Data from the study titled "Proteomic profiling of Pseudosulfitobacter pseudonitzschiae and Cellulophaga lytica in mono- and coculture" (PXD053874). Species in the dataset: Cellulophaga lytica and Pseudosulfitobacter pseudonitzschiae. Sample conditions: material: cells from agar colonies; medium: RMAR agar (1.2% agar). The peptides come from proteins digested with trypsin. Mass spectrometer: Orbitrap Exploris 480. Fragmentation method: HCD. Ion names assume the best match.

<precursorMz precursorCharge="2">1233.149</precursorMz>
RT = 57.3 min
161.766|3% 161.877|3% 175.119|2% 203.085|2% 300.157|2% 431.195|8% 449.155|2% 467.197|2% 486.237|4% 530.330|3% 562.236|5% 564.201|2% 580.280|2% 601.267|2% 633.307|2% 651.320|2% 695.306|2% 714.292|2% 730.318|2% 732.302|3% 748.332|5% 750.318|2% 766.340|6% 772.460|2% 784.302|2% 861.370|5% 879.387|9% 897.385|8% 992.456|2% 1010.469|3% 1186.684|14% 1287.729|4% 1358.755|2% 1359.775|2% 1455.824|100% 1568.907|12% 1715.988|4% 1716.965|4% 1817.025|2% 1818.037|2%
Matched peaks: 175.119 [y1]; 530.330 [y4]; 772.460 [y6]; 1186.684 [y10]; 1287.729 [y11]; 1455.824 [y13]; 1568.907 [y14]; 1715.988 [y15]; 1817.025 [y16]; 203.085 [b2]; 431.195 [b4]; 562.236 [b5]; 750.318 [b7]; 897.385 [b8]; 1010.469 [b9]; 732.302 [b7-18]; 992.456 [b9-18]; 300.157 [ALD internal]; 467.197 [MSTF internal]; 1818.037 [y16 M+1]
Rank 1: MALDMSTFIPATPFGILELLER
Probability: 0.99
Also possible: none
Modified residues: none; Bond coverage: 12 of 21; Protein: Bifunctional protein FolD (folD, F0RF32); Taxon: Cellulophaga lytica; Residues the ladder does not order: M1-A2, L3-D4, P10-A11, P13-I16, L17-E18, L19-E21